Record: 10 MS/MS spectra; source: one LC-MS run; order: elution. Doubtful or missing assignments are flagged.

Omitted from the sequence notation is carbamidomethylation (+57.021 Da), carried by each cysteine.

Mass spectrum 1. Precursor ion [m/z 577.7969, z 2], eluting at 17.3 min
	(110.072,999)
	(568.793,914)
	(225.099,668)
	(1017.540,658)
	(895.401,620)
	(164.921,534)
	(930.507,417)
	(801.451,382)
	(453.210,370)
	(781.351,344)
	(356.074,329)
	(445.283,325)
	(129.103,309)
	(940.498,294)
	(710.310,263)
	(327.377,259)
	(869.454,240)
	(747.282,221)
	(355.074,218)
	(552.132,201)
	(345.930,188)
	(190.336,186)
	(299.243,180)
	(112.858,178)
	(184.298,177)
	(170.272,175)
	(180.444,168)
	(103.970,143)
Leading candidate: HSEVQQ(+0.98)ANLK (low, 55%) or HSEVQ(+0.98)QANLK (low, 45%)
The site of the modification is ambiguous.
Peak annotations (top candidate): 110.072 = imm H; 129.103 = y1-H2O; 225.099 = b2; 445.283 = y4; 453.210 = b4; 568.793 = parent-H2O(2+); 710.310 = b6; 781.351 = b7; 801.451 = y7; 895.401 = b8; 930.507 = y8; 1017.540 = y9

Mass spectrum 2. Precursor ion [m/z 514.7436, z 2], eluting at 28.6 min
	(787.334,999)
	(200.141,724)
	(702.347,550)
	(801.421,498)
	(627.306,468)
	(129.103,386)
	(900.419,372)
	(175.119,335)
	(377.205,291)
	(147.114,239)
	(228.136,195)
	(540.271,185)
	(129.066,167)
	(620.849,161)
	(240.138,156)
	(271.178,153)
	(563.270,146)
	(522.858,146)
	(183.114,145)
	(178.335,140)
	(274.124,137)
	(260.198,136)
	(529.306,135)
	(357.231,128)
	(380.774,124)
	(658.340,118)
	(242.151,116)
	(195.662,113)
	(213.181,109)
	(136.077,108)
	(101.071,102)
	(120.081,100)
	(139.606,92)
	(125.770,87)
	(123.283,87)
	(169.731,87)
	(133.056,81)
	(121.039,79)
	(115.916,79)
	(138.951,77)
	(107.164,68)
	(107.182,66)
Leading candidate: GALCSYTEK (high, 99%)
Modifications: only the fixed ones | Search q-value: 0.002 | Termini: one end was not made by the enzyme | Order not shown by the fragments: G1-A2, T7-E8
Peak annotations: 101.071 = a2; 129.066 = b2; 129.103 = y1-H2O; 136.077 = imm Y; 147.114 = y1; 242.151 = b3; 377.205 = y3; 540.271 = y4; 627.306 = y5; 787.334 = y6; 900.419 = y7

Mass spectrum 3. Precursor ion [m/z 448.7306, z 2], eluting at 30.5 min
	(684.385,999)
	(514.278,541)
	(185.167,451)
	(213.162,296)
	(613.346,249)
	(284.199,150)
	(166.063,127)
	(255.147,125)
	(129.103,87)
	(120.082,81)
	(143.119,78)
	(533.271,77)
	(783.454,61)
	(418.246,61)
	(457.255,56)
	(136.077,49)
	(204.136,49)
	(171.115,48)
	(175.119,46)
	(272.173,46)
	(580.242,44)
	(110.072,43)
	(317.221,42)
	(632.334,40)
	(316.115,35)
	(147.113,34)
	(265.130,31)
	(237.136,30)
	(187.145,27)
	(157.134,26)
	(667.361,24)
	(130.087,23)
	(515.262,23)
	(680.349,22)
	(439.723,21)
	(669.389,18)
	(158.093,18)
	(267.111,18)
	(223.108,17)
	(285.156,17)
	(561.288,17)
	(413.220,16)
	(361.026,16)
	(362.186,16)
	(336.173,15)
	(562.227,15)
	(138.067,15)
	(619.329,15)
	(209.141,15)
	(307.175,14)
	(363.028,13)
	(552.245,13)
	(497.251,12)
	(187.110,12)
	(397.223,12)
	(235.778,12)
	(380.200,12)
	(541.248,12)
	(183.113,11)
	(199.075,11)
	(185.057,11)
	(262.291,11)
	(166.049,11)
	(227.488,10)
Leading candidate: (+27.99)-HVAEDLGK (low, 40%)
Peak annotations: 110.072 = imm H; 129.103 = y1-H2O; 130.087 = y1-NH3; 138.067 = a1; 147.113 = y1; 166.063 = b1; 187.110 = y2-NH3; 204.136 = y2; 237.136 = a2; 265.130 = b2; 317.221 = y3; 336.173 = b3; 439.723 = parent-H2O(2+); 552.245 = a5; 561.288 = y5; 562.227 = b5-H2O; 580.242 = b5; 632.334 = y6

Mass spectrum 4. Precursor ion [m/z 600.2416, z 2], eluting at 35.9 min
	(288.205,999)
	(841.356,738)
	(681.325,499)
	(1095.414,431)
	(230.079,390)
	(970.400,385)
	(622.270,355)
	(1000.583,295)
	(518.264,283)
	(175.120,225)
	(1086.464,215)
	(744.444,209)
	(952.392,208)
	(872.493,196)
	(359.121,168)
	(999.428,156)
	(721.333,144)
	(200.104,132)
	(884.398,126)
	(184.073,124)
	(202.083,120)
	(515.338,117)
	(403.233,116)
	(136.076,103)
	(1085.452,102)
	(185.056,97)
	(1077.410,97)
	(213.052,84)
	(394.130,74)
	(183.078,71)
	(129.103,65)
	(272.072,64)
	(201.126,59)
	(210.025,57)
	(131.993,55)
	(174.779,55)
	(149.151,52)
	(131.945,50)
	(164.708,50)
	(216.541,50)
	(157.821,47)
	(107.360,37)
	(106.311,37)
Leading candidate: GGDECSSGFQR (fairly high, 90%)
Modifications: only the fixed ones | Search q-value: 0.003 | Termini: one end was not made by the enzyme | Order not shown by the fragments: S6-Q10
Peak annotations: 175.120 = y1; 202.083 = a3; 230.079 = b3; 359.121 = b4; 681.325 = y6; 841.356 = y7; 952.392 = y8-H2O; 970.400 = y8; 1085.452 = y9

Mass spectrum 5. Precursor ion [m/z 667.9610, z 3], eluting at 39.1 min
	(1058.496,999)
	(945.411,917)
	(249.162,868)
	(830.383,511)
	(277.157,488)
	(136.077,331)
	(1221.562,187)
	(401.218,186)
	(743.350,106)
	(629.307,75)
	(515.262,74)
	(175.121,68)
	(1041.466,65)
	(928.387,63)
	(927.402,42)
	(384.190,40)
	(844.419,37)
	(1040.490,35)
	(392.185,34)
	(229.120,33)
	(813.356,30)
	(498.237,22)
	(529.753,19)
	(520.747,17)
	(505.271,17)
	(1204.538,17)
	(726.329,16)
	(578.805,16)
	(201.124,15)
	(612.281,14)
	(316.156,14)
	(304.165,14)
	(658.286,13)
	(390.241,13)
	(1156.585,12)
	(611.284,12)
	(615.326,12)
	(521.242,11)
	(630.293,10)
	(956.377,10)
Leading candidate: unidentified

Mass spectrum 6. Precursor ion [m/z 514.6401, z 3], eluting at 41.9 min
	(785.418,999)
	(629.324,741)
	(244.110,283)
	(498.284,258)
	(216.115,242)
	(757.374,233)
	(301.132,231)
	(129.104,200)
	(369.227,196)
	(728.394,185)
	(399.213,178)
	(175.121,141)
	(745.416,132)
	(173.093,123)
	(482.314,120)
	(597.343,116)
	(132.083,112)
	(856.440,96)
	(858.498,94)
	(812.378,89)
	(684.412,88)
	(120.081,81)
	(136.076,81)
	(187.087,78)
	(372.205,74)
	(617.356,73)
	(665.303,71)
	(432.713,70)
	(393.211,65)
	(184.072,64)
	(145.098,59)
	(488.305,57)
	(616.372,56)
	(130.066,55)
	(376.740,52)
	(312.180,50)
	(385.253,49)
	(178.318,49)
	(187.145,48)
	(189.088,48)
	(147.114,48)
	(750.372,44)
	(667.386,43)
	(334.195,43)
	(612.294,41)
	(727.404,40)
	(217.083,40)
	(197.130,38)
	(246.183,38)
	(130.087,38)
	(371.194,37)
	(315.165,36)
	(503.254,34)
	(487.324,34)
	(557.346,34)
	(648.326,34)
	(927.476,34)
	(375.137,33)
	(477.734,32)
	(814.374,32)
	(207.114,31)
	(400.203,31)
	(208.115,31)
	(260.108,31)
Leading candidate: KKVEAQLQELQ(+0.98)VK (medium, 75%) or KKVEAQLQ(+0.98)ELQVK (very low, 20%)
The site of the modification is ambiguous.
Peak annotations (top candidate): 129.104 = b2(2+); 130.087 = y1-NH3; 147.114 = y1; 246.183 = y2; 334.195 = b6-NH3(2+); 488.305 = y4; 617.356 = y5; 667.386 = b6-NH3; 684.412 = b6; 727.404 = y6-H2O; 728.394 = y6-NH3; 745.416 = y6; 858.498 = y7

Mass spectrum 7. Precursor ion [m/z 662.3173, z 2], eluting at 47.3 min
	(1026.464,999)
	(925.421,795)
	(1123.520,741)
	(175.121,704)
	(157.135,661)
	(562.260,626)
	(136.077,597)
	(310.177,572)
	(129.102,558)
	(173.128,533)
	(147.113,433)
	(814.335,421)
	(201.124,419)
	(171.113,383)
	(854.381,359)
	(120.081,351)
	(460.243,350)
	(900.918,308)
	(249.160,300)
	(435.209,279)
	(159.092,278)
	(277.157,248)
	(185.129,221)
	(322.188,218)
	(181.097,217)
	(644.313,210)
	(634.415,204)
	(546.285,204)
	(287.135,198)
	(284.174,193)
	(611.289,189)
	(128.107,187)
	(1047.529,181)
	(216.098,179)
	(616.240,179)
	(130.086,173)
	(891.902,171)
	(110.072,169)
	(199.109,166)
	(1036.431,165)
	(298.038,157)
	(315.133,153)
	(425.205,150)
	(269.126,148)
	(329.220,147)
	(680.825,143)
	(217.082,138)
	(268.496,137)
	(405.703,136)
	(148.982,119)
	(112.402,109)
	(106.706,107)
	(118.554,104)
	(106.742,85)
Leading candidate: VTPTANQ(+0.98)WDYK (low, 55%) or VTPTAN(+0.98)QWDYK (low, 40%)
The site of the modification is ambiguous.
Peak annotations (top candidate): 129.102 = y1-H2O; 130.086 = y1-NH3; 136.077 = imm Y; 147.113 = y1; 159.092 = imm W; 171.113 = internal TP-CO; 173.128 = a2; 181.097 = internal TP-H2O; 199.109 = internal TP; 201.124 = b2; 269.126 = internal TAN-H2O; 287.135 = internal TAN; 310.177 = y2; 315.133 = internal ANQ(+0.98); 425.205 = y3; 562.260 = y9(2+); 611.289 = y4; 854.381 = y6; 925.421 = y7; 1026.464 = y8; 1123.520 = y9

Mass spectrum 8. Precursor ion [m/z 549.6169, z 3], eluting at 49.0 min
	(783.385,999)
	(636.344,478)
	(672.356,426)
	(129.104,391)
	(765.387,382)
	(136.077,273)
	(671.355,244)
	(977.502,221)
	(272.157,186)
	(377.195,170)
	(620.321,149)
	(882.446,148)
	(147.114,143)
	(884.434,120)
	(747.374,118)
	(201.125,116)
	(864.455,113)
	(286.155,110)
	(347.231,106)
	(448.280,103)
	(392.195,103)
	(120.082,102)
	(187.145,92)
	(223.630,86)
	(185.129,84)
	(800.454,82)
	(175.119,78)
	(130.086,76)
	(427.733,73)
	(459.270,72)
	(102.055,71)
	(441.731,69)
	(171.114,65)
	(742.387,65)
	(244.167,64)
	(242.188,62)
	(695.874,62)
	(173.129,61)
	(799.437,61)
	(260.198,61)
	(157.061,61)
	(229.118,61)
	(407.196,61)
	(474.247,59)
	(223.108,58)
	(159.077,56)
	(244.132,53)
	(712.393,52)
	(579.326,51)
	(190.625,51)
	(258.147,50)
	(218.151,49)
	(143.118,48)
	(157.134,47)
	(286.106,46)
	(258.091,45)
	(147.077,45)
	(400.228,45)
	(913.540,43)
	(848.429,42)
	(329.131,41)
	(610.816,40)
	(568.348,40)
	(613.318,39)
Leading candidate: YGRPPPDVEGMTSLK (high, 99%)
Modifications: none | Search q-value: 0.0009 | Termini: one end was not made by the enzyme | Order not shown by the fragments: G2-R3, P6-D7
Peak annotations: 102.055 = imm E; 129.104 = y1-H2O; 130.086 = y1-NH3; 136.077 = imm Y; 147.114 = y1; 173.129 = internal SL-CO; 201.125 = internal SL; 229.118 = internal VE; 242.188 = y2-H2O; 260.198 = y2; 286.155 = b5(2+); 347.231 = y3; 377.195 = b3; 392.195 = b7(2+); 407.196 = internal PPPD; 441.731 = b8(2+); 448.280 = y4; 474.247 = b4; 579.326 = y5; 636.344 = y6; 742.387 = y14(2+); 747.374 = y7-H2O; 765.387 = y7; 783.385 = b7; 864.455 = y8; 882.446 = b8

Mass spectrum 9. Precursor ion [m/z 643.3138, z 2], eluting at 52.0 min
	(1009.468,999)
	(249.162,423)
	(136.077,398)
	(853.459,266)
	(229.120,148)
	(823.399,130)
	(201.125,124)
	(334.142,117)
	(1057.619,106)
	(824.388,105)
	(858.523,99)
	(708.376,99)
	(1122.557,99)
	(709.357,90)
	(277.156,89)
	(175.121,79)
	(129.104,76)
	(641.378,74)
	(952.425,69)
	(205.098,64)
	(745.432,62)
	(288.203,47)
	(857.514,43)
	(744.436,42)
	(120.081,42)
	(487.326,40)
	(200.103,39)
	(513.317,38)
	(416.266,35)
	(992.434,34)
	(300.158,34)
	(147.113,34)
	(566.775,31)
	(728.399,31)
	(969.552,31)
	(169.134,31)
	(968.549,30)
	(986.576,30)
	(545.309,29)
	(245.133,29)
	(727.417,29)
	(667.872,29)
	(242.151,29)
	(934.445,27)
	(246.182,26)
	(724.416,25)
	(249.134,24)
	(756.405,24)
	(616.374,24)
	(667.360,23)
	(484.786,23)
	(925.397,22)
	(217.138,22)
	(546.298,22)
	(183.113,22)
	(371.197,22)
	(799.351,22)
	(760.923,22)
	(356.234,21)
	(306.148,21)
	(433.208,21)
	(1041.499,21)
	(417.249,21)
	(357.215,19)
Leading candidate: YLGQ(+0.98)DYEQLR (fairly high, 90%) or YLGQDYEQ(+0.98)LR (very low, 5%)
The site of the modification is ambiguous.
Modifications: deamidation on Q4 | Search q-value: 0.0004 | Order not shown by the fragments: G3-Q4
Peak annotations (top candidate): 136.077 = imm Y; 175.121 = y1; 242.151 = internal QL; 249.162 = a2; 277.156 = b2; 288.203 = y2; 300.158 = internal LGQ(+0.98); 371.197 = internal EQL; 416.266 = y3; 545.309 = y4; 708.376 = y5; 823.399 = y6; 934.445 = y7-H2O; 992.434 = y8-NH3; 1009.468 = y8; 1122.557 = y9

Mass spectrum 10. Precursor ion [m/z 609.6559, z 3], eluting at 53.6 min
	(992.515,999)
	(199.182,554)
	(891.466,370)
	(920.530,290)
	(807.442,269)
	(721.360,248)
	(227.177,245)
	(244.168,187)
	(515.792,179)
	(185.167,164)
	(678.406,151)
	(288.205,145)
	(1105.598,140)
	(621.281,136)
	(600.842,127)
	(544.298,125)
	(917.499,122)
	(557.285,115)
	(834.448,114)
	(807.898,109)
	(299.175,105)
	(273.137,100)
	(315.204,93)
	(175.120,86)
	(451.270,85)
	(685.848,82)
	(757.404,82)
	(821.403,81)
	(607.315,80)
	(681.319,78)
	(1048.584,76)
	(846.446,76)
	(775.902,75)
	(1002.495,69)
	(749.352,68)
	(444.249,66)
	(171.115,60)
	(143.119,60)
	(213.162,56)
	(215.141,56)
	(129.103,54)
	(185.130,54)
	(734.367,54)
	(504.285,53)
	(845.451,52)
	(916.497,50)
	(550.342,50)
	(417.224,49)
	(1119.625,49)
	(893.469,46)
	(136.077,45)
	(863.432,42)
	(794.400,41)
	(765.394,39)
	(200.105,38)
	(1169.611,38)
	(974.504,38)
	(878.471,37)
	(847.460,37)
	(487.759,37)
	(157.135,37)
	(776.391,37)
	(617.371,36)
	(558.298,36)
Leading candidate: FLNESYKHEQVYIR as its M+1 isotope (medium, 80%)
Peak annotations: 136.077 = imm Y; 175.120 = y1; 288.205 = y2; 451.270 = y3; 550.342 = y4; 678.406 = y5; 807.442 = y6

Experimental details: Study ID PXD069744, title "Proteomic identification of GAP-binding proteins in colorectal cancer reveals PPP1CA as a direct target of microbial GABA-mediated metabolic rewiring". Organism(s): Homo sapiens. Sample conditions: strain: RKO; material: cell lysate; health: colorectal cancer; treatment: glyceraldehyde 3-phosphate. Protein digestion was performed with trypsin. Spectra were recorded on Orbitrap Fusion Lumos using HCD fragmentation.